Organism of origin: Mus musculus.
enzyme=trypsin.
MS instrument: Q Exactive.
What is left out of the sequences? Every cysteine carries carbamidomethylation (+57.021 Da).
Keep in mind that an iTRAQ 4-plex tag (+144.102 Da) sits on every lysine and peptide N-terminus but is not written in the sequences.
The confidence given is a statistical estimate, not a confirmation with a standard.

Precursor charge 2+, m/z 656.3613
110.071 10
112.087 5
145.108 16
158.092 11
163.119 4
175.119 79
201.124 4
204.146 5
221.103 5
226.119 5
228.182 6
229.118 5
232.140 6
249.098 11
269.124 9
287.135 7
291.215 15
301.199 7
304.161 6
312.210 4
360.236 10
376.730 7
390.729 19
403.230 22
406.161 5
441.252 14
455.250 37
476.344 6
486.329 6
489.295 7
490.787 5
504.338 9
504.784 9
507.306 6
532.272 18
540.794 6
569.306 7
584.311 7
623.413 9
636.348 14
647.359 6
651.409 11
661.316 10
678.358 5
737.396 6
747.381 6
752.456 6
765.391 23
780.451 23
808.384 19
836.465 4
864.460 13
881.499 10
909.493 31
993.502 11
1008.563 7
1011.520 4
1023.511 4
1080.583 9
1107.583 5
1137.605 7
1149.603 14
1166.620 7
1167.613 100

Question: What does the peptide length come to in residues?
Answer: Its length is 8 residues.

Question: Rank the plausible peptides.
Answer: SKFEEVER (0.99)

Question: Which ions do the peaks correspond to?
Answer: 175.119 (y1+); 304.161 (y2+); 403.230 (y3+); 532.272 (y4+); 661.316 (y5+); 808.384 (y6+); 1080.583 (y7+); 540.794 (y7++); 232.140 (b1+); 504.338 (b2+); 651.409 (b3+); 780.451 (b4+); 390.729 (b4++); 909.493 (b5+); 455.250 (b5++); 1008.563 (b6+); 504.784 (b6++); 1137.605 (b7+); 569.306 (b7++); 158.092 (y1-NH3+); 287.135 (y2-NH3+); 486.329 (b2-H2O+); 204.146 (a1+); 476.344 (a2+); 623.413 (a3+); 752.456 (a4+); 881.499 (a5+); 647.359 (p-H2O++); 201.124 (internal EV-CO); 229.118 (internal EV); 406.161 (internal FEE); 678.358 (internal KFEE); 112.087 (imm R-NH3); 145.108 (cleaved tag)

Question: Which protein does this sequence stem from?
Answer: Glucosidase 2 subunit beta (Prkcsh, O08795), residues 368 to 375.

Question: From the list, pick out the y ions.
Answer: y1, y2, y3, y4, y5, y6 and y7.

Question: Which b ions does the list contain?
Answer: b1, b2, b3, b4, b5, b6 and b7.